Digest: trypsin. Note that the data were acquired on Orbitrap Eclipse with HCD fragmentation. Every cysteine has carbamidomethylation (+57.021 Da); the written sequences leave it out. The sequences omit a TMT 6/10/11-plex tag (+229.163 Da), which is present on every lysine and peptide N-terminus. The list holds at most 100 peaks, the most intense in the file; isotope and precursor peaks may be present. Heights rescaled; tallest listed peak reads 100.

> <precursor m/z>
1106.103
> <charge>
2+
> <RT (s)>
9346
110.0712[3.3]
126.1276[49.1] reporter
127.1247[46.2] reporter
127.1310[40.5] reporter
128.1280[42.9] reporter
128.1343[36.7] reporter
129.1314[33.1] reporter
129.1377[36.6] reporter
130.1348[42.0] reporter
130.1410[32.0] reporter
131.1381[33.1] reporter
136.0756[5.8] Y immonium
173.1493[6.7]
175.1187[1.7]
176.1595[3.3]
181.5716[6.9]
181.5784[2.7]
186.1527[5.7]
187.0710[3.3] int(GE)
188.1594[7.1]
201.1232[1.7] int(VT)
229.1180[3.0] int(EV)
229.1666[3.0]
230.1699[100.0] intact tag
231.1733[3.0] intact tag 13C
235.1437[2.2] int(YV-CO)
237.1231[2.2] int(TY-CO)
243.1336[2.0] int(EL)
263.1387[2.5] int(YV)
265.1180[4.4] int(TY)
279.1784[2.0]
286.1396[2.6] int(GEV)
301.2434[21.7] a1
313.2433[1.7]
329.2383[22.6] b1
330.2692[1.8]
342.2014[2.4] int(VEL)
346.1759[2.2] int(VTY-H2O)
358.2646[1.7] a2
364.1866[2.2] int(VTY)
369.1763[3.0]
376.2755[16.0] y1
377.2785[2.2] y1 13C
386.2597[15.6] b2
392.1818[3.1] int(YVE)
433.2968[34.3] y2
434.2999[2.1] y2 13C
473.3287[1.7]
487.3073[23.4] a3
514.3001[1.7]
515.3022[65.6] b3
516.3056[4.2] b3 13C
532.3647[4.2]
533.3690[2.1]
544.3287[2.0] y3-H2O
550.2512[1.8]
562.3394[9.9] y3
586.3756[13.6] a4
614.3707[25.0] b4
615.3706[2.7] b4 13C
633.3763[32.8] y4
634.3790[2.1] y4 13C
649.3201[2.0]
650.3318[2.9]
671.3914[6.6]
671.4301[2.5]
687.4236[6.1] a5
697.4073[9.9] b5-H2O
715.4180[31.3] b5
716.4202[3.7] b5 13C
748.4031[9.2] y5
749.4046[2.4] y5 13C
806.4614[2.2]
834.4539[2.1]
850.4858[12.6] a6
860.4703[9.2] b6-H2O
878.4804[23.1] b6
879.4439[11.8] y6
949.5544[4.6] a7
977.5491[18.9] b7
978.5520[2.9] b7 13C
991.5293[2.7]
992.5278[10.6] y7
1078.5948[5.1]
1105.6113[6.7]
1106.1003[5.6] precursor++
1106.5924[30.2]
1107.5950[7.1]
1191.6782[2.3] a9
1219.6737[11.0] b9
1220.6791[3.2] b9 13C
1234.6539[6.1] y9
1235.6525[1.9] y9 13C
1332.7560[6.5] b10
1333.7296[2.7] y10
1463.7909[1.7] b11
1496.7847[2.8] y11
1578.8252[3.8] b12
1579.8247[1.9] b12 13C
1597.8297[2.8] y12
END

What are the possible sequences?
VGEVTYVELLMDAEGK (0.99)

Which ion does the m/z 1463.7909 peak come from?
m/z 1463.7909: b11, the first 11 residues (VGEVTYVELLM), charge 1+.

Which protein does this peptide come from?
Heterogeneous nuclear ribonucleoprotein M (Hnrnpm, Q9D0E1), residues 94 to 109.